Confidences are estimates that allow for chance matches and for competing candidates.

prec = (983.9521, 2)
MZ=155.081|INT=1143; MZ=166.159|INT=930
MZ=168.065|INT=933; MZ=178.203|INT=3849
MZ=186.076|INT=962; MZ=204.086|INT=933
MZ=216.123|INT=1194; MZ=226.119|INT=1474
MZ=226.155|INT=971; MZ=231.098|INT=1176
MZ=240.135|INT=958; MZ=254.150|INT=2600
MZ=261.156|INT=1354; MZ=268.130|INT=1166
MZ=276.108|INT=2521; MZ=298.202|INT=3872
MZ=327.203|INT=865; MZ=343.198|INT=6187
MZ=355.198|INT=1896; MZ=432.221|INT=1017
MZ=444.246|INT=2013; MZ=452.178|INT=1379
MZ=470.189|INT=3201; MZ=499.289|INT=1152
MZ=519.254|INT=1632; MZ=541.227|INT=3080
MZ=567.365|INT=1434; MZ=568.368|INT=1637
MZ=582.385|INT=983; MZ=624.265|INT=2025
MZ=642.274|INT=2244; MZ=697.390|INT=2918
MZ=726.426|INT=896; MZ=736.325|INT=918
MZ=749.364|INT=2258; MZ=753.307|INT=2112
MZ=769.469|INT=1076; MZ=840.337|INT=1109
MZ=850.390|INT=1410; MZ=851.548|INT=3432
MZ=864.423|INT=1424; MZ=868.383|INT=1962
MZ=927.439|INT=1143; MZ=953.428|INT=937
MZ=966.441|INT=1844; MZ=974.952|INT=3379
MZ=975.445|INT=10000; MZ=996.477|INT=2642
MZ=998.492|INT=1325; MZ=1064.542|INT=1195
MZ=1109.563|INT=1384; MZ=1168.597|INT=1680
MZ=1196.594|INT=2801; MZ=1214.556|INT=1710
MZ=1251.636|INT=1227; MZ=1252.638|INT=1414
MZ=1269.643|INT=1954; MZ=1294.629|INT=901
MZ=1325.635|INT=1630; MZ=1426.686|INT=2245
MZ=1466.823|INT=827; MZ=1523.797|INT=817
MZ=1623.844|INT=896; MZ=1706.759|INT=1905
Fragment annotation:
* 261.156 = y(2) +KN
* 432.221 = y(4) +GN
* 519.254 = y(5) +S
* 868.383 = y(8) +DSF
* 996.477 = y(9) +K
* 1109.563 = y(10) +I
* 1196.594 = y(11) +S
* 1325.635 = y(12) +E
* 1426.686 = y(13) +T
* 749.364 = y(14)++ +A
* 850.390 = y(16)++ +SD
* 268.130 = b(3) +[-17.0265]-QGV
* 470.189 = b(5) +SD
* 541.227 = b(6) +A
* 642.274 = b(7) +T
* 1214.556 = b(12)
* 1706.759 = b(17)
* 736.325 = y(7)-NH3
* 452.178 = b(5)-H2O
* 624.265 = b(7)-H2O
* 753.307 = b(8)-H2O
* 840.337 = b(9)-H2O
* 953.428 = b(10)-H2O
* 240.135 = a(3)
* 974.952 = precursor-H2O++
* 975.445 = precursor-NH3++
* 231.098 = int. TE
* 444.246 = int. SIKD
Putative IDs:
  [-17.0265]-QGVSDATESIKDSFSGNKN 99%
Mods: cyclisation to pyroglutamate on the N-terminus
Molecular formula: C81H127N23O34
Calculated mass: 1965.8916 Da
Share of listed intensity explained: 50%
From protein: Uncharacterized protein (LOC112295848, A0A2K1IWY2)
Protein positions: 183-201
Precursor neutral mass: 1965.890 Da
Residues the ladder does not order: Q1-V3, S4-D5, S13-F14, G16-N17, K18-N19

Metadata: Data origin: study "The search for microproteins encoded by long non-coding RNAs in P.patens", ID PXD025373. Species of origin: Physcomitrium patens. No protease step here; the peptides were measured undigested. Peptides were fragmented with HCD and the spectra were recorded on Q Exactive HF.